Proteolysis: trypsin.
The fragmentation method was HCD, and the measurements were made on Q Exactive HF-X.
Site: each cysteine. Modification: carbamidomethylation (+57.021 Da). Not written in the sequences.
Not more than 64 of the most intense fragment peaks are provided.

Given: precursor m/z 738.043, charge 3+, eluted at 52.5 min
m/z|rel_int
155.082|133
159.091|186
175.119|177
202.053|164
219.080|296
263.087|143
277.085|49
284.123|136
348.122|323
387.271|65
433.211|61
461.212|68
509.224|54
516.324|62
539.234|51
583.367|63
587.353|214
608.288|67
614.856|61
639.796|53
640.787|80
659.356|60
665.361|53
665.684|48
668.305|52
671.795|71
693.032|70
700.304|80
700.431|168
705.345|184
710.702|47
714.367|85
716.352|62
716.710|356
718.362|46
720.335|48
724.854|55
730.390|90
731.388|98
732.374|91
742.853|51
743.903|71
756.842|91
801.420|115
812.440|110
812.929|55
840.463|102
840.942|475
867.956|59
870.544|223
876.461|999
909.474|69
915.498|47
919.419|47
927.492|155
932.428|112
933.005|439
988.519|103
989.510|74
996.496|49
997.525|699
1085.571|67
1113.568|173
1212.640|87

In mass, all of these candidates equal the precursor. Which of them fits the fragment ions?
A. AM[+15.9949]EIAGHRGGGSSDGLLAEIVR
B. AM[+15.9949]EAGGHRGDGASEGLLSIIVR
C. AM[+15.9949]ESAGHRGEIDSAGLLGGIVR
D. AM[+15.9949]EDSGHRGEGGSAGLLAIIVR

AM[+15.9949]EIAGHRGGGSSDGLLAEIVR, option A.

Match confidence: very strong
Marked peaks: {"155.082": "b2-CH4SO", "175.119": "y1", "219.080": "b2", "277.085": "int(M[+15.9949]E)", "284.123": "b3-CH4SO", "348.122": "b3", "387.271": "y3", "433.211": "a4", "461.212": "b4", "587.353": "y5", "671.795": "b14²⁺", "700.304": "b15²⁺", "700.431": "y6", "714.367": "y21³⁺", "716.710": "precursor-CH4SO³⁺", "732.374": "precursor-NH3³⁺", "743.903": "y15²⁺", "756.842": "b16²⁺", "812.440": "y16²⁺", "840.942": "y17²⁺", "867.956": "y18-NH3²⁺", "870.544": "y8", "876.461": "y18²⁺", "933.005": "y19²⁺", "988.519": "y20-H2O²⁺", "997.525": "y20²⁺"}